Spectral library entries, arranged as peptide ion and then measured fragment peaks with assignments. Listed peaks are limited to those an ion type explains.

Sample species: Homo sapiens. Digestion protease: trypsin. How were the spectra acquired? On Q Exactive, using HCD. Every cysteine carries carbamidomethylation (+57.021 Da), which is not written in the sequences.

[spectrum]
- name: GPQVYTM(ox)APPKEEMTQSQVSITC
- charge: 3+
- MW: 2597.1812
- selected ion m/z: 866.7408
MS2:
127.087(0.03) = a2+
133.044(0.07) = C(cam) immonium
136.077(0.04) = Y immonium
155.082(0.03) = b2+
173.129(0.04) = internal SI-CO
179.049(0.66) = y1+
183.114(0.02) = internal SI-H2O
201.124(0.04) = internal SI
215.140(0.03) = internal IT
216.099(0.07) = internal QS
226.119(0.05) = internal PQ
228.135(0.02) = internal QV
230.115(0.02) = internal TQ
262.087(0.07) = y2-H2O+
280.097(1.00) = y2+
283.141(0.11) = b3+
297.157(0.03) = internal SQV-H2O
302.172(0.05) = internal SIT
315.168(0.02) = internal SQV
323.208(0.03) = internal PPK
354.215(0.07) = a4+
382.210(0.11) = b4+
393.181(0.03) = y3+
401.240(0.02) = internal VSIT
462.202(0.03) = y4-H2O+
480.212(0.04) = y4+
483.194(0.02) = internal YTM(ox)A
517.280(0.03) = a5+
545.274(0.06) = b5+
646.323(0.02) = b6+
712.338(0.04) = internal PPKEEM
793.352(0.03) = b7+
800.399(0.04) = b8-CH4SO+
838.893(0.02) = b15++
846.389(0.05) = b8-H2O+
864.396(0.12) = b8+
902.918(0.03) = b16++
946.433(0.04) = b17++
1001.462(0.02) = b18-H2O++
1010.463(0.05) = b18++
1094.509(0.02) = b20-H2O++
1575.734(0.02) = b14+
Estimated confidence: 99%

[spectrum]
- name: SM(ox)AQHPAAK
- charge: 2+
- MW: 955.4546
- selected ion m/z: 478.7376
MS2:
110.072(0.74) = H immonium
129.103(0.31) = y1-H2O+
130.087(0.27) = y1-NH3+
147.113(0.31) = y1+
171.077(0.35) = b2-CH4SO+
200.140(0.11) = y2-H2O+
201.124(0.06) = y2-NH3+
218.151(0.33) = y2+
235.076(0.32) = b2+
240.135(0.19) = internal PAA
242.115(0.10) = b3-CH4SO+
289.186(0.17) = y3+
306.113(0.09) = b3+
337.162(0.19) = internal AQH
377.193(0.06) = internal HPAA
386.241(1.00) = y4+
446.736(0.18) = parent-CH4SO++
507.233(0.08) = b5-CH4SO+
523.302(0.23) = y5+
543.236(0.10) = a5+
571.228(0.09) = b5+
634.337(0.09) = y6-NH3+
651.360(0.11) = y6+
722.398(0.55) = y7+
Estimated confidence: 99%

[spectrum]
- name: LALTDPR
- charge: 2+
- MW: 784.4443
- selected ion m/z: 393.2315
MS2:
112.087(0.01) = R-NH3 immonium
157.134(0.22) = a2+
158.093(0.02) = y1-NH3+
175.120(0.13) = y1+
185.129(0.18) = b2+
187.145(0.02) = internal LT-CO
197.129(0.02) = internal LT-H2O
215.140(0.01) = internal LT
254.162(0.02) = y2-H2O+
255.146(0.04) = y2-NH3+
272.172(1.00) = y2+
312.157(0.02) = internal LTD-H2O
330.167(0.02) = internal LTD
387.198(0.01) = y3+
488.249(0.03) = y4+
601.333(0.10) = y5+
672.370(0.09) = y6+
Estimated confidence: 99%

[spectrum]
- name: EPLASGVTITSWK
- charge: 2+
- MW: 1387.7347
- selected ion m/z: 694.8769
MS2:
129.103(0.22) = y1-H2O+
130.087(0.13) = y1-NH3+
147.113(0.29) = y1+
159.092(0.15) = W immonium
199.108(0.23) = a2+
209.093(0.31) = b2-H2O+
227.104(0.11) = b2+
322.177(0.35) = b3-H2O+
333.193(0.27) = y2+
393.214(0.43) = b4-H2O+
420.225(0.38) = y3+
480.247(0.13) = b5-H2O+
521.274(0.56) = y4+
634.358(0.17) = y5+
735.406(0.52) = y6+
834.479(0.14) = y7+
891.497(0.65) = y8+
978.528(1.00) = y9+
1049.567(0.53) = y10+
Estimated confidence: 99%

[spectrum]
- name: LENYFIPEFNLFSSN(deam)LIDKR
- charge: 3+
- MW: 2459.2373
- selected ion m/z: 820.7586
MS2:
120.082(0.56) = F immonium
136.076(0.51) = Y immonium
175.120(0.23) = y1+
215.140(0.44) = a2+
227.104(0.25) = internal PE
233.166(0.17) = internal FI-CO
243.135(0.41) = b2+
244.093(0.09) = internal EN
250.119(0.24) = internal NY-CO
261.161(0.09) = internal FI
278.114(0.18) = internal NY
303.215(0.73) = y2+
311.140(0.13) = internal YF
357.178(0.33) = b3+
374.173(0.11) = internal PEF
407.158(0.09) = internal ENY
425.183(0.37) = internal NYF
488.215(0.19) = internal PEFN
601.303(0.16) = internal PEFNL
644.411(0.37) = y5+
667.310(0.09) = b5+
759.440(0.17) = y6+
832.427(0.11) = y14-NH3++
840.938(1.00) = y14++
846.477(0.13) = y7+
897.479(0.21) = y15++
933.505(0.38) = y8+
1080.572(0.38) = y9+
1193.650(0.11) = y10+
1307.700(0.12) = y11+
1680.864(0.26) = y14+
Estimated confidence: 99%